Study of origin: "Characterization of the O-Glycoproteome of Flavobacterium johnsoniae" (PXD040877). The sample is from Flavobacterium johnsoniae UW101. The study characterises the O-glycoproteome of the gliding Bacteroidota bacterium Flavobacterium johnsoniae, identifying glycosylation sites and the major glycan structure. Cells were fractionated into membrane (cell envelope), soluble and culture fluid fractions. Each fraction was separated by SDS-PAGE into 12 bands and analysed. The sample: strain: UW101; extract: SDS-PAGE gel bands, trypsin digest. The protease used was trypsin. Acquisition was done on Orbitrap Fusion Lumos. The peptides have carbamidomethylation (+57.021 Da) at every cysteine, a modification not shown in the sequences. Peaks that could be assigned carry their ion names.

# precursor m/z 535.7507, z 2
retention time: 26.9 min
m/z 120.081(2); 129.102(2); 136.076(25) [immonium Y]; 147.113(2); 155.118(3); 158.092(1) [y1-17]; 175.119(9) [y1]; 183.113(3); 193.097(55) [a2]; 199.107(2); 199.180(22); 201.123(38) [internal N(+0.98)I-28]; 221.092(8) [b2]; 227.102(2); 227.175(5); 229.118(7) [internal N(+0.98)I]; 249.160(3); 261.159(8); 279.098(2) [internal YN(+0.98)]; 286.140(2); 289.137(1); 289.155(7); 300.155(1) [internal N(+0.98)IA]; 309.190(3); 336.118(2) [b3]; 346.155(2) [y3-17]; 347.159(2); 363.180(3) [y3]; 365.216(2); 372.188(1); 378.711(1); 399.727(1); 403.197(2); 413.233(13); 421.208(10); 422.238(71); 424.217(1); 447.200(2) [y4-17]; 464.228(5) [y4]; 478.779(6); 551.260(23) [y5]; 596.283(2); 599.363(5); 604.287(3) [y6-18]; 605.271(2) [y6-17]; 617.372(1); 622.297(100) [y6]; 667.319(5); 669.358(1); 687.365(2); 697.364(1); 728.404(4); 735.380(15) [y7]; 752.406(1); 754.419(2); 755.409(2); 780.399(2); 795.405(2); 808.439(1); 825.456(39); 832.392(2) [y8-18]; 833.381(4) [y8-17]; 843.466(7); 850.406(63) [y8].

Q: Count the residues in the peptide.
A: The peptide has 10 residues.

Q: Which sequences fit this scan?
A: GYN(+0.98)IASTGMR (secure, 99%)

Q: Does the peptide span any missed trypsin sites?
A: Zero.